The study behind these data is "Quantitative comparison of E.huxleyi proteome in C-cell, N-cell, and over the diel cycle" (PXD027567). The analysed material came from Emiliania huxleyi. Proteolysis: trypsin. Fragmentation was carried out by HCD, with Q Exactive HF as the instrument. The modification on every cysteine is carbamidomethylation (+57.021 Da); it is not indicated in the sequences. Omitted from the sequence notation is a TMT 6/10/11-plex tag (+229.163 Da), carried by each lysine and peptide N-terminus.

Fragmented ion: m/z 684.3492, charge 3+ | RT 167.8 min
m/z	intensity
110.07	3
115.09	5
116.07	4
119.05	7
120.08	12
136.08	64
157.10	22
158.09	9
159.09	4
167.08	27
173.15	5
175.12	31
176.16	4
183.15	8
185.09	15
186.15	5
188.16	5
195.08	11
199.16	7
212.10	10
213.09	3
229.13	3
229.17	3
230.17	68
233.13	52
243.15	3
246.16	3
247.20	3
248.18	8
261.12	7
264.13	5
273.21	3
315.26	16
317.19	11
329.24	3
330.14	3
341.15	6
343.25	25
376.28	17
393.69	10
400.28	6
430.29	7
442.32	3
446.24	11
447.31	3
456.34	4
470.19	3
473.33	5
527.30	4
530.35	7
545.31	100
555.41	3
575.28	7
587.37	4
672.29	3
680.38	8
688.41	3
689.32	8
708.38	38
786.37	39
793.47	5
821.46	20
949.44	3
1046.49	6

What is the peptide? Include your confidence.
LSDYLPSPYPNEEAAR (prob. 99%)

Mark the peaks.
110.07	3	n/a
115.09	5	n/a
116.07	4	n/a
119.05	7	n/a
120.08	12	n/a
136.08	64	immonium Y
157.10	22	int PS-CO
158.09	9	y1-NH3
159.09	4	n/a
167.08	27	int PS-H2O
173.15	5	n/a
175.12	31	y1
176.16	4	n/a
183.15	8	n/a
185.09	15	int PS
186.15	5	n/a
188.16	5	n/a
195.08	11	n/a
199.16	7	n/a
212.10	10	int PN
213.09	3	n/a
229.13	3	y2-NH3
229.17	3	n/a
230.17	68	cleaved tag
233.13	52	int PY-CO
243.15	3	n/a
246.16	3	y2
247.20	3	n/a
248.18	8	n/a
261.12	7	int PY
264.13	5	n/a
273.21	3	n/a
315.26	16	a1
317.19	11	y3
329.24	3	n/a
330.14	3	n/a
341.15	6	int PNE
343.25	25	b1
376.28	17	n/a
393.69	10	y7^2+
400.28	6	n/a
430.29	7	b2
442.32	3	n/a
446.24	11	y4
447.31	3	n/a
456.34	4	n/a
470.19	3	int PNEE
473.33	5	n/a
527.30	4	b3-H2O
530.35	7	n/a
545.31	100	b3
555.41	3	n/a
575.28	7	y5
587.37	4	n/a
672.29	3	y6-NH3
680.38	8	a4
688.41	3	n/a
689.32	8	y6
708.38	38	b4
786.37	39	y7
793.47	5	a5
821.46	20	b5
949.44	3	y8
1046.49	6	y9

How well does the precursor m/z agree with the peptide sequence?
Calculated m/z: 684.3476; error: +2.3 ppm.

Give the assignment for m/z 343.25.
Assignment for m/z 343.25: b1, i.e. the first residue (L), charge 1+.

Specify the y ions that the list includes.
y1, y2, y3, y4, y5, y6, y7, y8 and y9.